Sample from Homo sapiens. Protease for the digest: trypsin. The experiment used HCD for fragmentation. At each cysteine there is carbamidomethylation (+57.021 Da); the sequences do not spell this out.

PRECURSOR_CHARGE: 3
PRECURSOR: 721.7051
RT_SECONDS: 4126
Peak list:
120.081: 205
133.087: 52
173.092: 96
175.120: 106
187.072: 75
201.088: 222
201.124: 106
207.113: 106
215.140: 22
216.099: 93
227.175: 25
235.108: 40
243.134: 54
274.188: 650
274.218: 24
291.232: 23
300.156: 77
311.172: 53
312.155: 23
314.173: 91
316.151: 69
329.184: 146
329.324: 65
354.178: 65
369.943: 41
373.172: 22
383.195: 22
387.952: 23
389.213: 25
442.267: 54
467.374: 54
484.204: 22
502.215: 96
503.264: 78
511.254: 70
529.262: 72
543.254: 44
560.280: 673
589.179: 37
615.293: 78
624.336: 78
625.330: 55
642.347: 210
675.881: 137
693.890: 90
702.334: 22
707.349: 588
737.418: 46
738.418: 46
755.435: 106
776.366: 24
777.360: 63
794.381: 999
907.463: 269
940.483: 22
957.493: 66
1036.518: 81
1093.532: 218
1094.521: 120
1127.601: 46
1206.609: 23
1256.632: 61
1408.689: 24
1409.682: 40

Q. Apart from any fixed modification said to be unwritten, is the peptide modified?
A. Negative.

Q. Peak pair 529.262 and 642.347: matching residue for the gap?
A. That is a gap of 113.085, so it matches leucine or isoleucine (L/I) (residue mass 113.084).

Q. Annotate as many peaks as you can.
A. [(175.12, "y1"), (274.19, "y2"), (389.21, "y3"), (503.26, "y4"), (560.28, "y5"), (707.35, "y6"), (354.18, "y6 2+"), (794.38, "y7"), (907.46, "y8"), (1036.52, "y9"), (1093.53, "y10"), (1206.61, "y11"), (1408.69, "y13"), (201.09, "b2"), (314.17, "b3"), (529.26, "b5"), (642.35, "b6"), (755.44, "b7"), (957.49, "b9"), (1127.60, "b11"), (1256.63, "b12"), (543.25, "y5-NH3"), (776.37, "y7-H2O"), (777.36, "y7-NH3"), (383.20, "b4-H2O"), (511.25, "b5-H2O"), (624.34, "b6-H2O"), (737.42, "b7-H2O"), (173.09, "a2"), (187.07, "internal GE"), (201.12, "internal LS"), (207.11, "internal SF-CO"), (215.14, "internal EL-CO"), (216.10, "internal SQ"), (227.18, "internal LI"), (235.11, "internal SF"), (243.13, "internal EL"), (300.16, "internal LGE"), (311.17, "internal LSQ-H2O"), (316.15, "internal ISD"), (329.18, "internal LSQ"), (373.17, "internal SDLG"), (442.27, "internal LSQL"), (120.08, "imm(F)"), (1409.68, "y13 M+1")]

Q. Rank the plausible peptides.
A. AELSQLISDLGELSFGNDVR [99%]

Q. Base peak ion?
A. The peak at m/z 794.381 is the ion y7, which here means the last 7 residues (SFGNDVR), charge 1+.

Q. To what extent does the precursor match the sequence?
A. The theoretical m/z is 721.7025, which gives an error of +3.7 ppm.

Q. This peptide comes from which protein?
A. Protein FAM43A (FAM43A, Q8N2R8), residues 351 to 370.